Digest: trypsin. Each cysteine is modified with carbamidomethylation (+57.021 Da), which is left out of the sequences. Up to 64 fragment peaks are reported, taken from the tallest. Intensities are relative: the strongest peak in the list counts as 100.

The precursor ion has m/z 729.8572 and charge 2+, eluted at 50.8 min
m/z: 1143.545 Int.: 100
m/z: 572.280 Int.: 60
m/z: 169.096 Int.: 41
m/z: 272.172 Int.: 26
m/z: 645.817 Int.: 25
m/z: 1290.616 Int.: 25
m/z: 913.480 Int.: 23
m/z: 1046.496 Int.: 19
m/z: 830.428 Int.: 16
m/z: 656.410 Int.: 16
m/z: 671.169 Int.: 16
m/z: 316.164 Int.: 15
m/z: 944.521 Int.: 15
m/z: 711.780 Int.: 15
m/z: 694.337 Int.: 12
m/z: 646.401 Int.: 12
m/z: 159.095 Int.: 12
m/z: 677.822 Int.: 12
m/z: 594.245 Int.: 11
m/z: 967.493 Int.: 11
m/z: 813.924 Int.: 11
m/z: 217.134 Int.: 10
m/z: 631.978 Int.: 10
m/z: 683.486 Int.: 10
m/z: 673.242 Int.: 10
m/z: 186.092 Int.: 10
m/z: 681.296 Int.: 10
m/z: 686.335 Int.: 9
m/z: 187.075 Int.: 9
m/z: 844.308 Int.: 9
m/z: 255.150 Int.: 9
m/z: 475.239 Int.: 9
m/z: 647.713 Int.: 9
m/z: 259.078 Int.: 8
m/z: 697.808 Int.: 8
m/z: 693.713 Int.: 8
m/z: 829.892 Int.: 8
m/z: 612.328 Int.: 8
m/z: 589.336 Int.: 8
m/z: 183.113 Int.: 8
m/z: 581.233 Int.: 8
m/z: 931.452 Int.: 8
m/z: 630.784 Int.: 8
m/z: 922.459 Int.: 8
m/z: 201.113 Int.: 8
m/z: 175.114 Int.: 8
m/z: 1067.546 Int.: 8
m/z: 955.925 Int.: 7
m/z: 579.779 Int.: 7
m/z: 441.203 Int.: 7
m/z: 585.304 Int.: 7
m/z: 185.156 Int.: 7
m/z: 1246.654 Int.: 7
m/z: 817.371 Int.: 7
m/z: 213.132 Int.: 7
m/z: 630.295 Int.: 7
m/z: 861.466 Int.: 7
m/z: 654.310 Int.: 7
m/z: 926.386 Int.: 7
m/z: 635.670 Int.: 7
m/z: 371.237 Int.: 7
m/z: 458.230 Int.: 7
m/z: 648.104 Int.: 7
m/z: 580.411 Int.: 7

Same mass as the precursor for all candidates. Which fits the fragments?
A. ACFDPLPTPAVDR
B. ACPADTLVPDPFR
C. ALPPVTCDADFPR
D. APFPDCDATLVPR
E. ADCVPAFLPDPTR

Result: D, APFPDCDATLVPR. b and y ion matches: 1 for A, 2 for B, 2 for C, 12 for D and 3 for E.

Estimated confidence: 99%
Ion assignments: 169.10 b2; 255.15 y2-17; 272.17 y2; 316.16 b3; 371.24 y3; 572.28 y10^2; 645.82 y11^2; 656.41 y6; 694.34 y12^2; 931.45 y8; 1046.50 y9; 1143.55 y10; 1290.62 y11